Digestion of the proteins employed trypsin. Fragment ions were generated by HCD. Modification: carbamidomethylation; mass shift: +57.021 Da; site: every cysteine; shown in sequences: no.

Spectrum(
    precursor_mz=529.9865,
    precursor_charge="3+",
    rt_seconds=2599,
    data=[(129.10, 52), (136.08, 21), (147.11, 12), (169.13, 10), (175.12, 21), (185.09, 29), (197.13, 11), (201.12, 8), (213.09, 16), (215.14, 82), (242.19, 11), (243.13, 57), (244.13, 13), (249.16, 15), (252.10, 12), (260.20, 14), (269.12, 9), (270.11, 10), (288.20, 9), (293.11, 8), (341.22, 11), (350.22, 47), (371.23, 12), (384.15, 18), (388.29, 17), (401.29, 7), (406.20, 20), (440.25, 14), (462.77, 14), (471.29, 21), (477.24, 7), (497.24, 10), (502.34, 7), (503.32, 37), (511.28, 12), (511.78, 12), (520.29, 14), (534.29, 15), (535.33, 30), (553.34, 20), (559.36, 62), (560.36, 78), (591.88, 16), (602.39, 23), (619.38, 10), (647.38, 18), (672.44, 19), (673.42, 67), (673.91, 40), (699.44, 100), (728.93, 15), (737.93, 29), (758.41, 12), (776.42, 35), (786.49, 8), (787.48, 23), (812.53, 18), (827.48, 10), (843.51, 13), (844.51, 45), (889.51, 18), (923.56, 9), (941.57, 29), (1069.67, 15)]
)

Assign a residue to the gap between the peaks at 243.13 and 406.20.
The interval measures 163.07 and matches tyrosine (Y), residue mass 163.06.

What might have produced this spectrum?
* LEYLKELPVDKLK, 99%

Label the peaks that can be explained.
y1-H2O = 129.10, imm. Y = 136.08, y1 = 147.11, int PV-CO = 169.13, int PV = 197.13, a2 = 215.14, y2-H2O = 242.19, b2 = 243.13, int DK = 244.13, y2 = 260.20, int EY = 293.11, y6-H2O 2+ = 341.22, y6 2+ = 350.22, int LKE = 371.23, y3 = 388.29, b3 = 406.20, int PVDK = 440.25, y8-NH3 2+ = 462.77, y8 2+ = 471.29, y4 = 503.32, int EYLK = 534.29, y9 2+ = 535.33, int PVDKL = 553.34, y10 2+ = 591.88, y5 = 602.39, a5 = 619.38, b5 = 647.38, y6 = 699.44, y12-H2O 2+ = 728.93, y12 2+ = 737.93, b6-H2O = 758.41, b6 = 776.42, y7 = 812.53, b7 = 889.51, y8-H2O = 923.56, y8 = 941.57, y9 = 1069.67

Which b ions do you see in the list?
b2, b3, b5, b6 and b7.